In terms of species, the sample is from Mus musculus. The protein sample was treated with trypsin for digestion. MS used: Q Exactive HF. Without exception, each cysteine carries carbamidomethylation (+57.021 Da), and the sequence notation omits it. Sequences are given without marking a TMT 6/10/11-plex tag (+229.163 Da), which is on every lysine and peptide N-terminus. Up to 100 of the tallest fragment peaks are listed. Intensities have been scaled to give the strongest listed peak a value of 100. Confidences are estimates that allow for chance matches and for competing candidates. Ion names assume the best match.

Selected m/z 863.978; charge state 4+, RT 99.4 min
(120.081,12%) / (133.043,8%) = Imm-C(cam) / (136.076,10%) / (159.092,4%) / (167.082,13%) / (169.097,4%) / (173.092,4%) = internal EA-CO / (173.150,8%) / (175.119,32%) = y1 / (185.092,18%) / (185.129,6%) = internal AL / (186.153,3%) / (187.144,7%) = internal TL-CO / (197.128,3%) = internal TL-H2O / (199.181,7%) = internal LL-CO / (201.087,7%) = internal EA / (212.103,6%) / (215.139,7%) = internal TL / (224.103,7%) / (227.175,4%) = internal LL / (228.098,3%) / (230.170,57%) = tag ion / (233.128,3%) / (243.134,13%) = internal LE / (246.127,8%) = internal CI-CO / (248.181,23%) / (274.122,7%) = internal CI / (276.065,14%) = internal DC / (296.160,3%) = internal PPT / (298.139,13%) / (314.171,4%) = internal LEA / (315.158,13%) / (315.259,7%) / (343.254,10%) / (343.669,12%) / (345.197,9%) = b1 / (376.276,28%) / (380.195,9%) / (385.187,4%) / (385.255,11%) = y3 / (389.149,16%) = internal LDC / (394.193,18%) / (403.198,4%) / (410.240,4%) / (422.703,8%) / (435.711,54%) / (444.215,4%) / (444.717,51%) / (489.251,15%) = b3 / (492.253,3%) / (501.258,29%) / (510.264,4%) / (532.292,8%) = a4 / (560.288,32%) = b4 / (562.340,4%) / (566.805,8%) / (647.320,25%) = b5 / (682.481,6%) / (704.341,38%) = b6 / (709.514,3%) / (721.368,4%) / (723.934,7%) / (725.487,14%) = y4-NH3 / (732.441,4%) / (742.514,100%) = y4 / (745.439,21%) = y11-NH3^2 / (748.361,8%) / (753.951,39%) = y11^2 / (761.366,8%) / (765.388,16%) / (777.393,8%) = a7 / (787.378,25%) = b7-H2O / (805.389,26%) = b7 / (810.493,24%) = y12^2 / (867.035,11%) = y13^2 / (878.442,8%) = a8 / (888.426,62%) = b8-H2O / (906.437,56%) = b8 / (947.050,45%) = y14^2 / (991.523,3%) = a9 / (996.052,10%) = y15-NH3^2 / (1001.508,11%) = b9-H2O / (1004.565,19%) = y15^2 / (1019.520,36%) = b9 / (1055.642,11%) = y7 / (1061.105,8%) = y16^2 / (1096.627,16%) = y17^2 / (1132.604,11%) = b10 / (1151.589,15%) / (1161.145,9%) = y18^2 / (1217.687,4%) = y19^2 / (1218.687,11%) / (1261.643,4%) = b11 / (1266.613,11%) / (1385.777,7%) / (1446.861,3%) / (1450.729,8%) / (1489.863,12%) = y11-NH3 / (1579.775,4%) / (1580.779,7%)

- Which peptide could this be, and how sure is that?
    DGSASGTTLLEALDCILPPTRPTDKPLR (confidence 0.99)

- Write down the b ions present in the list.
  b1, b3, b4, b5, b6, b7, b8, b9, b10 and b11.

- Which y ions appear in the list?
  y1, y3, y4, y7, y11, y12, y13, y14, y15, y16, y17, y18 and y19.

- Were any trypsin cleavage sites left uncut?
  None present.